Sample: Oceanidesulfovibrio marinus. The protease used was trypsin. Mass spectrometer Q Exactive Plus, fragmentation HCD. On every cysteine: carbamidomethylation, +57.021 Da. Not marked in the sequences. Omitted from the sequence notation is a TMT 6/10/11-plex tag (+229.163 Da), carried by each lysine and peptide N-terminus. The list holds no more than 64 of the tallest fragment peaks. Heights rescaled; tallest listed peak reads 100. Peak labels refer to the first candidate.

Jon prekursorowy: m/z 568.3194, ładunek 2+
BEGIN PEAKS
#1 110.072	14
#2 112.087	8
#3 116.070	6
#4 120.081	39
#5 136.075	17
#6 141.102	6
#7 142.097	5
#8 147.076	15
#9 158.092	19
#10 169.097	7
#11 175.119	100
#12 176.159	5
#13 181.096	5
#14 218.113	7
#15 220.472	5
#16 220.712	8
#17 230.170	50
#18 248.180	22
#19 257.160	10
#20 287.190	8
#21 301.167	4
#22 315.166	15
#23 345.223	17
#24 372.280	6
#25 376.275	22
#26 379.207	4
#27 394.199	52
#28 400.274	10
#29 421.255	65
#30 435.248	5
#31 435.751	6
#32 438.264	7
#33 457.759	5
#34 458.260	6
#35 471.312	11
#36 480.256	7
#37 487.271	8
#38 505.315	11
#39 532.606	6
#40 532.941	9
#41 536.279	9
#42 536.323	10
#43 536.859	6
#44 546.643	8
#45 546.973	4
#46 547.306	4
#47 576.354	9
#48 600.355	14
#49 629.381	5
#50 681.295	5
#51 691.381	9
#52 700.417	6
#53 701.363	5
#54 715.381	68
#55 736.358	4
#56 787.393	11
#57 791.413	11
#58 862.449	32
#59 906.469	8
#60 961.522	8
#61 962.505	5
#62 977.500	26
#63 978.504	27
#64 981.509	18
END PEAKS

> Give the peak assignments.
175.119 (y1 +R), 345.223 (y3 +AV), 736.358 (y6 +EFD), 287.190 (b1 +G), 400.274 (b2 +L), 791.413 (b5 +EFD), 862.449 (b6 +A), 961.522 (b7 +V), 158.092 (y1-NH3), 257.160 (y2-NH3), 372.280 (a2), 112.087 (R-NH3 immonium), 120.081 (F immonium), 230.170 (whole tag)

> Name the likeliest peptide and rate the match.
1. GLEFDAVR (prob. 95%)

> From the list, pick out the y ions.
y1, y3 and y6.

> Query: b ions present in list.
b1, b2, b5, b6 and b7.

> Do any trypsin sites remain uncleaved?
None present.